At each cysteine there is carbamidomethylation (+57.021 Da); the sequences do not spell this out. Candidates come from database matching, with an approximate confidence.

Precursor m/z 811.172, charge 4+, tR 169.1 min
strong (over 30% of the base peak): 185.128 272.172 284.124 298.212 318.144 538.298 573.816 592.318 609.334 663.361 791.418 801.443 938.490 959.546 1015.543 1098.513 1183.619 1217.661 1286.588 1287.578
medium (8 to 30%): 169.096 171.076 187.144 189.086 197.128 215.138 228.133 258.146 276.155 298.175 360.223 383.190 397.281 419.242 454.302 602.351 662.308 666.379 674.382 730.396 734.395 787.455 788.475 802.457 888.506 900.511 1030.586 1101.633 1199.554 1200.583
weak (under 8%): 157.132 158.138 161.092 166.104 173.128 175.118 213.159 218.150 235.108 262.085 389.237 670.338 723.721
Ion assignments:
* 276.155 = y2
* 389.237 = y3
* 602.351 = y5
* 801.443 = y7
* 900.511 = y8
* 1015.543 = y9
* 1183.619 = y11
* 592.318 = y11++
* 215.138 = b2
* 258.146 = y2-H2O
* 197.128 = b2-H2O
* 298.175 = b3-H2O
* 670.338 = b7-H2O
* 187.144 = a2
* 284.124 = int PAD
* 383.190 = int PADV
Best match: LTTVSDAVQVTVDKDINTSAPADVAQNVLEK 0.90
Elemental formula: C138H233N37O52 | Backbone bonds with an ion: 8 of 30 | Organism: Pseudomonas aeruginosa
Probably co-isolated: AILVIAEHNNAALAAATLNTVAAAK, 3+, precursor 811.13. Ions: b2 185.128, y2 218.150, b3 298.212, y4 360.223, b4 397.281, y7 674.382, y9 888.506, y10 959.546, y11 1030.586, b12 1217.661

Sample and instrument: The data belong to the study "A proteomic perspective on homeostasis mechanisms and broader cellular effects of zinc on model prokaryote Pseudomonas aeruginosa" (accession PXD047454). This one is from Pseudomonas aeruginosa PAO1. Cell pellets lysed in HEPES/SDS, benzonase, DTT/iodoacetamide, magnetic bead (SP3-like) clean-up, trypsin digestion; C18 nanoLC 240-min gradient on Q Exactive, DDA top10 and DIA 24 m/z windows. Experimental condition: material: cells; medium: M9 minimal medium; time: 16 h (mid-log phase). Digestion enzyme: trypsin. Analysis was carried out on Q Exactive.